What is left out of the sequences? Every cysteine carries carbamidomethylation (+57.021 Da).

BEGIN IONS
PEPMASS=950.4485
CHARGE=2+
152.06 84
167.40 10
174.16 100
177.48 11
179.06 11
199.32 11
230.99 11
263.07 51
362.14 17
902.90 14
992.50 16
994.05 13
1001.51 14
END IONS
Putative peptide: DM[+15.9949]VTSSYVSPELEALDK
P(correct): 60%
Other possibilities: -
Neutral mass: 1898.882 Da
Peaks accounted for:
  263.07 b2
  362.14 b3
  1001.51 y9

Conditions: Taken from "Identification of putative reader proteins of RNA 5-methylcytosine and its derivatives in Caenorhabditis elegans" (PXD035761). Source organism: Caenorhabditis elegans. Experimental condition: material: whole worm lysate, RNA bait pulldown; time: gravid adult; medium: NGM plates with E. coli HB101. The proteins were cleaved with trypsin. For these measurements the instrument was Q Exactive. Fragment m/z values are singly charged equivalents where a charge could be assigned, and as recorded otherwise.